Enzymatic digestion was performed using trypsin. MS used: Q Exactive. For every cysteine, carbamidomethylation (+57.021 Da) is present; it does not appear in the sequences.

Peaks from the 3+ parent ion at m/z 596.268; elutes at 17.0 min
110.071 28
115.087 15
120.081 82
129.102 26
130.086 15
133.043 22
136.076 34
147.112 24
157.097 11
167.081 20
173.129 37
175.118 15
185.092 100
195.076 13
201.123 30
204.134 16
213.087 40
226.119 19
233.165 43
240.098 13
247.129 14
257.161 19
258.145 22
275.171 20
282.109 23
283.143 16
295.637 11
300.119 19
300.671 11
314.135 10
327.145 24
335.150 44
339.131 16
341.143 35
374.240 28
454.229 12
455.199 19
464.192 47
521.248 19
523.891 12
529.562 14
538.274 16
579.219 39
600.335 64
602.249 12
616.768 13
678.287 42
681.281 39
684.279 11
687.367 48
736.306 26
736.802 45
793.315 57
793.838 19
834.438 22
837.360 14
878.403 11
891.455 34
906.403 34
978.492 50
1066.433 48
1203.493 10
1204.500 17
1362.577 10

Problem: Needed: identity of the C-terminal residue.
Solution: Arginine (R).

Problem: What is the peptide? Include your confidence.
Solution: LSPQGTHCIDVDECR
Confidence: 99%
Other contenders: n/a

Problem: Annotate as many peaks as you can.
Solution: 175.118 y1, 335.150 y2, 464.192 y3, 579.219 y4, 678.287 y5, 793.315 y6, 906.403 y7, 1066.433 y8, 1203.493 y9, 602.249 y9^2, 681.281 y11^2, 793.838 y13^2, 529.562 y13^3, 837.360 y14^2, 201.123 b2, 736.306 y12-H2O^2, 736.802 y12-NH3^2, 173.129 a2, 521.248 int(PQGTH), 110.071 immonium H, 133.043 immonium C(cam)
Probable co-eluting peptide: DPSGFSPEVQK (2+), giving 147.112 y1, 213.087 b2, 275.171 y2, 300.119 b3, 374.240 y3, 600.335 y5, 687.367 y6, 834.438 y7, 891.455 y8, 978.492 y9